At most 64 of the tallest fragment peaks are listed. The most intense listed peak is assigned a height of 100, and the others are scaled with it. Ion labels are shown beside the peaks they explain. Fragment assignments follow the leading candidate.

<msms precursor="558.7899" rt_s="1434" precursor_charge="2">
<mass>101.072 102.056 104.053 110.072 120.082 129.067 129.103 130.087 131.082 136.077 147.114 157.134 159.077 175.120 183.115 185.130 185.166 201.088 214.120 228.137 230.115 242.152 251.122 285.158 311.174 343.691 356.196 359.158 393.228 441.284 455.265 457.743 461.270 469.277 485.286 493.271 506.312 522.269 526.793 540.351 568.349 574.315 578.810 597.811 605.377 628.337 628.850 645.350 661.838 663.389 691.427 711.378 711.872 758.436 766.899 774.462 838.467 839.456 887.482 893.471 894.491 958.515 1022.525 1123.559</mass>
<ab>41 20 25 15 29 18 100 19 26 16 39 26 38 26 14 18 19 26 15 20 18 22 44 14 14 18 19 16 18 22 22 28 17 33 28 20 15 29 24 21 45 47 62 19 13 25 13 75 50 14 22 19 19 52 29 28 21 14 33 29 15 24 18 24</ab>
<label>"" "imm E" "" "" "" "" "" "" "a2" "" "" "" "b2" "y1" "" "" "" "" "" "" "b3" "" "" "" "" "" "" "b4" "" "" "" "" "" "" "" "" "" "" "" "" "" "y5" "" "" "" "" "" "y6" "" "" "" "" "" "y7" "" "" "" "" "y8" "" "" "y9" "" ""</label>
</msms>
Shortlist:
  SAAEIAGWGVR	very likely
PTMs: none
Elemental formula: C49H77N15O15
Calculated monoisotopic mass: 1115.5724 Da
Error: -6.4 ppm
Intensity explained: 22%
Cleavages seen: 6 of 10
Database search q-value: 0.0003
Species: Acididesulfobacillus acetoxydans
Neutral mass: 1115.565 Da
Order not shown by the fragments: S1-A2, G7-V10
Likely interfering peptide: LAGGVAVIQVGAATETEMKEKK, charge 4, m/z 558.31; its peaks: y1 147.114, b2 185.130, b3 242.152, b6 469.277, b7 568.349, y5 663.389, y8 1022.525

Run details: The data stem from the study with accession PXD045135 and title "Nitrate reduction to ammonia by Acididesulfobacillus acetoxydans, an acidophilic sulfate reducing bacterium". Species sampled: Acididesulfobacillus acetoxydans. Sample conditions: strain: DSM 29876; material: cells; medium: anoxic basal medium with glycerol and yeast extract; time: mid-exponential phase; treatment: sulfate as electron acceptor (20 mM sulfate). Enzyme used for proteolysis: trypsin. Spectra were acquired by HCD fragmentation; the instrument was Orbitrap Exploris 480.